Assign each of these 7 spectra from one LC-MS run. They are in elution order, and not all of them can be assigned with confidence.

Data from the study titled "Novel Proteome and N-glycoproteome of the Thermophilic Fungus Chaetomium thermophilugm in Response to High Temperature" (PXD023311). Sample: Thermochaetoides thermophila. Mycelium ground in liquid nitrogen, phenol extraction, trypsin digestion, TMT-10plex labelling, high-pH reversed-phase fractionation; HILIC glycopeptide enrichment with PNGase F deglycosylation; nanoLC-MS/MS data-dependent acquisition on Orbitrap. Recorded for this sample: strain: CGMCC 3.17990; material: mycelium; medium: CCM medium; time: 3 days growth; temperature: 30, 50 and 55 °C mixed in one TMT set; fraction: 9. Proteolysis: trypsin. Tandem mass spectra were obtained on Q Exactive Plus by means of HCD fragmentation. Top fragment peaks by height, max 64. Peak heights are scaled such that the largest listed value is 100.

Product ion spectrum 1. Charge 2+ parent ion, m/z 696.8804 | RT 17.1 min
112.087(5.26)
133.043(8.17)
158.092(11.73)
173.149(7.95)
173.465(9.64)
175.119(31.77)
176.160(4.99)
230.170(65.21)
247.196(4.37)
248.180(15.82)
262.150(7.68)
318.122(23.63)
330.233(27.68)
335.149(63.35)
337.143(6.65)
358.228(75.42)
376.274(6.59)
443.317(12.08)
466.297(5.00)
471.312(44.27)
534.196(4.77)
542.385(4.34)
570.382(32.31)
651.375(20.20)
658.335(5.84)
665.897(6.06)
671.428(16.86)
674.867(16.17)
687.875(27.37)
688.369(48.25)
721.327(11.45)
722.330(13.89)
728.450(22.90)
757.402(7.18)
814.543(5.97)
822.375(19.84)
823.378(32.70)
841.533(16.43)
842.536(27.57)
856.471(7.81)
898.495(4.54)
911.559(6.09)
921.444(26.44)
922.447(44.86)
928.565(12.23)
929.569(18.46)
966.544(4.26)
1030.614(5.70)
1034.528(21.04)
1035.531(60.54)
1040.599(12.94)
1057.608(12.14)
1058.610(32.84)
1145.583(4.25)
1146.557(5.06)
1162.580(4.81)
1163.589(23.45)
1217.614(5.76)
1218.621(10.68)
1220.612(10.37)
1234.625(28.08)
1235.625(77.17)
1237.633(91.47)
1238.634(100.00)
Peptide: [TMT6plex]-QIVTGLSEC[Carbamidomethyl]R with an M+1 precursor - 0.99
Monoisotopic mass: 1390.7441 Da
Explained peaks:
m/z 112.087: imm(R-NH3)
m/z 133.043: imm(C(cam))
m/z 158.092: y1-NH3
m/z 175.119: y1
m/z 230.170: tag ion
m/z 318.122: y2-NH3
m/z 330.233: a1
m/z 335.149: y2
m/z 358.228: b1
m/z 443.317: a2
m/z 471.312: b2
m/z 534.196: y4-NH3
m/z 542.385: a3
m/z 570.382: b3
m/z 671.428: b4
m/z 721.327: y6
m/z 722.330: y6 13C
m/z 728.450: b5
m/z 822.375: y7
m/z 823.378: y7 13C
m/z 841.533: b6
m/z 842.536: b6 13C
m/z 921.444: y8
m/z 922.447: y8 13C
m/z 928.565: b7
m/z 929.569: b7 13C
m/z 1034.528: y9
m/z 1035.531: y9 13C
m/z 1057.608: b8
m/z 1058.610: b8 13C

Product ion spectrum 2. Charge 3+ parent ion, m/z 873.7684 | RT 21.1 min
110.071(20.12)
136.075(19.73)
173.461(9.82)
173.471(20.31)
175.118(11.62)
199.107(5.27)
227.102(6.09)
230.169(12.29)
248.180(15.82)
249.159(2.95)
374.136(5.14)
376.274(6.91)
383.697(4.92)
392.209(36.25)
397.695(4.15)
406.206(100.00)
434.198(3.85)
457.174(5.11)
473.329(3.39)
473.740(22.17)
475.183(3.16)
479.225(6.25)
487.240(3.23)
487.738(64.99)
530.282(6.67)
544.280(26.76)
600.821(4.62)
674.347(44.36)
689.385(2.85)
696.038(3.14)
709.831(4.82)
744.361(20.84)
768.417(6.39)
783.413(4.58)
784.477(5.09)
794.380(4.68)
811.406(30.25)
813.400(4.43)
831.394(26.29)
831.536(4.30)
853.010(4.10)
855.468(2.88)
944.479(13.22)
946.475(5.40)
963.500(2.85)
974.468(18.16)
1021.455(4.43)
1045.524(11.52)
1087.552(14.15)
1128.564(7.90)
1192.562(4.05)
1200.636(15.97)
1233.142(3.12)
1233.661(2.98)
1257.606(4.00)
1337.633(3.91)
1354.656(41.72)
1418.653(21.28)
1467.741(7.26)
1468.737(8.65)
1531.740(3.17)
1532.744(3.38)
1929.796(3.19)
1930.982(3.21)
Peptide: [TMT6plex]-VC[Carbamidomethyl]ANHYILPEM[Oxidation]TLSPNVGSDR with an M+1 precursor - 0.99
Monoisotopic mass: 2617.2831 Da
Explained peaks:
m/z 110.071: imm(H)
m/z 136.075: imm(Y)
m/z 175.118: y1
m/z 199.107: internal PE-CO
m/z 227.102: internal PE
m/z 230.169: tag ion
m/z 374.136: internal PEM[Oxidation]
m/z 397.695: b5-NH3 2+
m/z 406.206: b5 2+
m/z 434.198: y4
m/z 475.183: internal PEM[Oxidation]T
m/z 479.225: b6-NH3 2+
m/z 487.738: b6 2+
m/z 544.280: b7 2+
m/z 600.821: b8 2+
m/z 674.347: b4
m/z 709.831: y13 2+
m/z 744.361: y7
m/z 783.413: a5
m/z 794.380: b5-NH3
m/z 811.406: b5
m/z 831.394: y8
m/z 944.479: y9
m/z 946.475: a6
m/z 974.468: b6
m/z 1045.524: y10
m/z 1087.552: b7
m/z 1128.564: y11-CH4SO
m/z 1192.562: y11
m/z 1200.636: b8
m/z 1257.606: y12-CH4SO
m/z 1354.656: y13-CH4SO
m/z 1418.653: y13
m/z 1467.741: y14-CH4SO
m/z 1468.737: y14-CH4SO 13C
m/z 1531.740: y14
m/z 1532.744: y14 13C

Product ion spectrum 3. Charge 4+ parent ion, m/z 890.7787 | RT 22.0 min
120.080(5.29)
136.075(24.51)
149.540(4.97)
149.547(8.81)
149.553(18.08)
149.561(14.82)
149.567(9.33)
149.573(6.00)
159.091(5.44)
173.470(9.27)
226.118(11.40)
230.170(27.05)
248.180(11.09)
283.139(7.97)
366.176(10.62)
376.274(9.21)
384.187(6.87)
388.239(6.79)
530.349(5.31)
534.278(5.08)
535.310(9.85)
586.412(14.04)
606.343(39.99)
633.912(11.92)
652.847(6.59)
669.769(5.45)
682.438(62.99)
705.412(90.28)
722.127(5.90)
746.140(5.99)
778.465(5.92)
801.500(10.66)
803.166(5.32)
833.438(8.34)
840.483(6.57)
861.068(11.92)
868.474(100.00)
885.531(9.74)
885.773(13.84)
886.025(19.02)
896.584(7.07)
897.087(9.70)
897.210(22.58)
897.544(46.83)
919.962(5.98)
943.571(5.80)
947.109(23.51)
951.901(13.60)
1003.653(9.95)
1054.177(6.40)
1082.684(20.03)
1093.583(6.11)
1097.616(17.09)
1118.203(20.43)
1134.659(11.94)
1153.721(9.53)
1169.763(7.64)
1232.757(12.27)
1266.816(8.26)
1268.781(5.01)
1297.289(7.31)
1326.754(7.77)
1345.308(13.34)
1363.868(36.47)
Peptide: [TMT6plex]-SAFAVYPQGTAAGTITAK[TMT6plex]PPPK[TMT6plex]EPLK[TMT6plex] with an M+3 precursor - 0.99
Monoisotopic mass: 3556.0840 Da
Explained peaks:
m/z 120.080: imm(F)
m/z 136.075: imm(Y)
m/z 226.118: internal PQ
m/z 230.170: tag ion
m/z 283.139: internal PQG
m/z 376.274: y1
m/z 384.187: internal PQGT
m/z 388.239: b2
m/z 530.349: internal TAK[TMT6plex]
m/z 535.310: b3
m/z 586.412: y3
m/z 606.343: b4
m/z 633.912: y7 2+
m/z 682.438: y8 2+
m/z 705.412: b5
m/z 722.127: y14 3+
m/z 778.465: internal PPPK[TMT6plex]E
m/z 803.166: y17 3+
m/z 840.483: a6
m/z 861.068: y9 2+
m/z 868.474: b6
m/z 885.531: prec-H2O 4+
m/z 885.773: prec-NH3 4+
m/z 886.025: prec-NH3 4+ 13C
m/z 896.584: y10 2+
m/z 897.087: y10 2+ 13C
m/z 897.210: y20 3+
m/z 897.544: y20 3+ 13C
m/z 947.109: y11 2+
m/z 1003.653: y12 2+
m/z 1054.177: y13 2+
m/z 1082.684: y14 2+
m/z 1093.583: b8
m/z 1097.616: b18 2+
m/z 1118.203: y15 2+
m/z 1153.721: y16 2+
m/z 1169.763: y6
m/z 1232.757: y18 2+
m/z 1266.816: y7
m/z 1345.308: y20 2+
m/z 1363.868: y8

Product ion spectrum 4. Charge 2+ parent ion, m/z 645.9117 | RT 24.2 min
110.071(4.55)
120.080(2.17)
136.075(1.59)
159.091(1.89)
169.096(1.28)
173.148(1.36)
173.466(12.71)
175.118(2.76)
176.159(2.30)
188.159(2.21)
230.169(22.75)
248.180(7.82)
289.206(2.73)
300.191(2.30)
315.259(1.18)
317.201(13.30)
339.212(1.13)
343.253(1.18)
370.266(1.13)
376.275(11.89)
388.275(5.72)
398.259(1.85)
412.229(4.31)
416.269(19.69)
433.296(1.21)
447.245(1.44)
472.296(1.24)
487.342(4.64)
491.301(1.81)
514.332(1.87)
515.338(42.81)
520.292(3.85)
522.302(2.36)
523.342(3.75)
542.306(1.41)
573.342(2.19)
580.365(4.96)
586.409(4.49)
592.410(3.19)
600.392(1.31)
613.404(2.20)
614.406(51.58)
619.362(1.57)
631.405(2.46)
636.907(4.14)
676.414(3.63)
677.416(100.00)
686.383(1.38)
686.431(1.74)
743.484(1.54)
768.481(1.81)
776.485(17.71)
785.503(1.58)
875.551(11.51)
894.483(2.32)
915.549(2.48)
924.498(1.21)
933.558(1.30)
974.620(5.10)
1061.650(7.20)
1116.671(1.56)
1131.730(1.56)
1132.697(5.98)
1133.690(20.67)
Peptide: [TMT6plex]-SVVVPGFK[TMT6plex] - 0.99
Monoisotopic mass: 1289.8113 Da
Explained peaks:
m/z 120.080: imm(F)
m/z 230.169: tag ion
m/z 289.206: a1
m/z 317.201: b1
m/z 339.212: y4 2+
m/z 376.275: y1
m/z 388.275: a2
m/z 398.259: b2-H2O
m/z 416.269: b2
m/z 487.342: a3
m/z 515.338: b3
m/z 523.342: y2
m/z 580.365: y3
m/z 586.409: a4
m/z 614.406: b4
m/z 636.907: prec-H2O 2+
m/z 677.416: y4
m/z 768.481: b6
m/z 776.485: y5
m/z 875.551: y6
m/z 915.549: b7
m/z 974.620: y7

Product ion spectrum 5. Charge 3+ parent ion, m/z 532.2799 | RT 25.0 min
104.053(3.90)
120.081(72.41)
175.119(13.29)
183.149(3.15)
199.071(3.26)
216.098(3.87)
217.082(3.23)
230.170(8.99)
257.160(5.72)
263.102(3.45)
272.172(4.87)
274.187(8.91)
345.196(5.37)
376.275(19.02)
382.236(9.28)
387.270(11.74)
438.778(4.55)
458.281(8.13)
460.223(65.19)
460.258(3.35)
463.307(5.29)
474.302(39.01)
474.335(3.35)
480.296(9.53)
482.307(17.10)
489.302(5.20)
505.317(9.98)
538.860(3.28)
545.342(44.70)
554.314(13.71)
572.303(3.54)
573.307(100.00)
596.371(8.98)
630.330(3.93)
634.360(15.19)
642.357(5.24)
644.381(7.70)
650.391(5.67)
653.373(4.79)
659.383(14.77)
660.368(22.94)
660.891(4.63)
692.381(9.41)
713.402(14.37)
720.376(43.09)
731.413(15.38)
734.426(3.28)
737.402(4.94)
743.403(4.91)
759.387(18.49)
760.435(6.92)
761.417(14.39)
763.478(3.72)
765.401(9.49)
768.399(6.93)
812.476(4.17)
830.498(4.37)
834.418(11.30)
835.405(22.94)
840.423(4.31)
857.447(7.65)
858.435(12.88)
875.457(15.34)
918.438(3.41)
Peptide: [TMT6plex]-DDLFN[Deamidated]TNASIVR - 0.50 or [TMT6plex]-DDLFNTN[Deamidated]ASIVR - 0.45
Positional isomers that this scan does not fully resolve.
Explained peaks, taking the likeliest candidate:
m/z 120.081: imm(F)
m/z 175.119: y1
m/z 199.071: internal N[Deamidated]T-H2O
m/z 216.098: internal TN
m/z 217.082: internal N[Deamidated]T
m/z 230.170: tag ion
m/z 257.160: y2-NH3
m/z 263.102: internal FN[Deamidated]
m/z 274.187: y2
m/z 345.196: b1
m/z 387.270: y3
m/z 460.223: b2
m/z 474.302: y4
m/z 545.342: y5
m/z 573.307: b3
m/z 642.357: y6-NH3
m/z 659.383: y6
m/z 692.381: a4
m/z 720.376: b4
m/z 743.403: y7-NH3
m/z 760.435: y7
m/z 835.405: b5
m/z 857.447: y8-H2O
m/z 858.435: y8-NH3
m/z 875.457: y8
m/z 918.438: b6-H2O

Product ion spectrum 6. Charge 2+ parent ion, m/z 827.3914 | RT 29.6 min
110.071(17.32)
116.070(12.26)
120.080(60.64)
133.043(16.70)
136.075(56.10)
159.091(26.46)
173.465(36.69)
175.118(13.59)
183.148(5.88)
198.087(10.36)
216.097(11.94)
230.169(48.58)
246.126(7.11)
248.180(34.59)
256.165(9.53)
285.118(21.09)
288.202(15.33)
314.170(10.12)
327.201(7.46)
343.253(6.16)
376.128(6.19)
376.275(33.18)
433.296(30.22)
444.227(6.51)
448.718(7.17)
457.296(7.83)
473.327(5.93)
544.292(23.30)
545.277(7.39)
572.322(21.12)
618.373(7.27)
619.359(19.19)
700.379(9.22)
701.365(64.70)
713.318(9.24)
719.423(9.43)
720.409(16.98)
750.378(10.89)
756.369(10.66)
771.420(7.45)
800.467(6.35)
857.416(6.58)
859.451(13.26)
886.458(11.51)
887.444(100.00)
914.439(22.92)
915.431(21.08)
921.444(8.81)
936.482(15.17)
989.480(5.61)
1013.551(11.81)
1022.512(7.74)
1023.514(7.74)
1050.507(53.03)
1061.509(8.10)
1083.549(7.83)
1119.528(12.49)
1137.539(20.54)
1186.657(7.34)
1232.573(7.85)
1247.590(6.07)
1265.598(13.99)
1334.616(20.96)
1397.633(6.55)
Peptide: [TMT6plex]-VQN[Deamidated]EWYSQC[Carbamidomethyl]IP - 0.98
Monoisotopic mass: 1652.7707 Da
Explained peaks:
m/z 116.070: y1
m/z 133.043: imm(C(cam))
m/z 136.075: imm(Y)
m/z 159.091: imm(W)
m/z 230.169: tag ion
m/z 376.128: internal SQC[Carbamidomethyl]
m/z 457.296: b2
m/z 572.322: b3
m/z 701.365: b4
m/z 859.451: a5
m/z 887.444: b5
m/z 1022.512: a6
m/z 1023.514: a6 13C
m/z 1050.507: b6
m/z 1119.528: b7-H2O
m/z 1137.539: b7
m/z 1247.590: b8-H2O
m/z 1265.598: b8

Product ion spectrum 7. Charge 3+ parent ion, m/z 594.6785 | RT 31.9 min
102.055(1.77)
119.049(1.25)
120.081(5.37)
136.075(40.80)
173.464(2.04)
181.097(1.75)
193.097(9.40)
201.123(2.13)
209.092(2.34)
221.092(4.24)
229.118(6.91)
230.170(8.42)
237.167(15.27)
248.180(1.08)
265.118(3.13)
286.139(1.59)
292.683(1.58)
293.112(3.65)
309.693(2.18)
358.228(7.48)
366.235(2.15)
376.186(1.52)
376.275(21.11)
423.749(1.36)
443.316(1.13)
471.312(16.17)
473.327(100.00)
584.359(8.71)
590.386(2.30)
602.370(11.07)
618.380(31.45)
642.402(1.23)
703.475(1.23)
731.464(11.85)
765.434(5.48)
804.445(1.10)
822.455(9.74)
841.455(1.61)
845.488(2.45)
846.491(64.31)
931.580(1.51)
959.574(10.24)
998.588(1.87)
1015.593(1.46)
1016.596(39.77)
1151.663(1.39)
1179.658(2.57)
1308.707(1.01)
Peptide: [TMT6plex]-QLFIDLGYEPK[TMT6plex] with an M+1 precursor - 0.99
Monoisotopic mass: 1780.0177 Da
Explained peaks:
m/z 102.055: imm(E)
m/z 120.081: imm(F)
m/z 136.075: imm(Y)
m/z 193.097: internal GY-CO
m/z 201.123: internal ID-CO
m/z 221.092: internal GY
m/z 229.118: internal ID
m/z 230.170: tag ion
m/z 237.167: y2 2+
m/z 265.118: internal YE-CO
m/z 286.139: internal DLG
m/z 292.683: y3-H2O 2+
m/z 293.112: internal YE
m/z 358.228: b1
m/z 376.186: internal FID
m/z 376.275: y1
m/z 443.316: a2
m/z 471.312: b2
m/z 473.327: y2
m/z 584.359: y3-H2O
m/z 590.386: a3
m/z 602.370: y3
m/z 618.380: b3
m/z 731.464: b4
m/z 765.434: y4
m/z 804.445: y5-H2O
m/z 822.455: y5
m/z 846.491: b5
m/z 931.580: a6
m/z 959.574: b6
m/z 998.588: b7-H2O
m/z 1016.596: b7
m/z 1151.663: a8
m/z 1179.658: b8
m/z 1308.707: b9